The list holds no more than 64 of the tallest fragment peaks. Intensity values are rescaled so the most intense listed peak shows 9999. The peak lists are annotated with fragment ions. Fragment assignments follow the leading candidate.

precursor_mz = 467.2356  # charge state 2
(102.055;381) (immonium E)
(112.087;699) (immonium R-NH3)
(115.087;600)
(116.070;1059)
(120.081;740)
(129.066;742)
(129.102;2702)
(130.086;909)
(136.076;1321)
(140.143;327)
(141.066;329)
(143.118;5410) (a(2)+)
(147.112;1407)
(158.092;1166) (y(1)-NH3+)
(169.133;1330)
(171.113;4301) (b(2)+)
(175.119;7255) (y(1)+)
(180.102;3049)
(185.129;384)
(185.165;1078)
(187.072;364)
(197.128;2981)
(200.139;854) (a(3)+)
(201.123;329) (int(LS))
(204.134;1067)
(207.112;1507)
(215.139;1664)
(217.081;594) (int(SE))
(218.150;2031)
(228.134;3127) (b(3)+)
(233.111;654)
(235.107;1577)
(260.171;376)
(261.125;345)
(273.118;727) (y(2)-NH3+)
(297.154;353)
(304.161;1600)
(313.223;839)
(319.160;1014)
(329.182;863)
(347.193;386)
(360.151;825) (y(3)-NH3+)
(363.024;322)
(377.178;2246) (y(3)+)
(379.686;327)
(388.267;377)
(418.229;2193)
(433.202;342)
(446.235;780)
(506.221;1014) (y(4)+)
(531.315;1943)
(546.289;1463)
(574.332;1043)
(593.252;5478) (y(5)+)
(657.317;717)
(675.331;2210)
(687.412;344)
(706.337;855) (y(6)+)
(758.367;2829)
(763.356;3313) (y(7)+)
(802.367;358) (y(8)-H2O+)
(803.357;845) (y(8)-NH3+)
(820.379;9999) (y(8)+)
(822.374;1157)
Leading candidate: IGGLSESDR
Probability: 99%
PTMs: none; Share of listed intensity explained: 50%; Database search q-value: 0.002; Protein: Fatty-acid and retinol-binding protein 1 (A0A7I5E9V4); Precursor neutral mass: 932.457 Da; Specificity: one end was not made by the enzyme; Residues whose order the peaks leave open: S7-D8

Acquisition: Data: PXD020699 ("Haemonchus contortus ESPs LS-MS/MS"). organism=Haemonchus contortus. Sample details: material: excretory-secretory products. The proteins were cleaved with trypsin. Spectra were acquired by HCD fragmentation; the instrument was Q Exactive.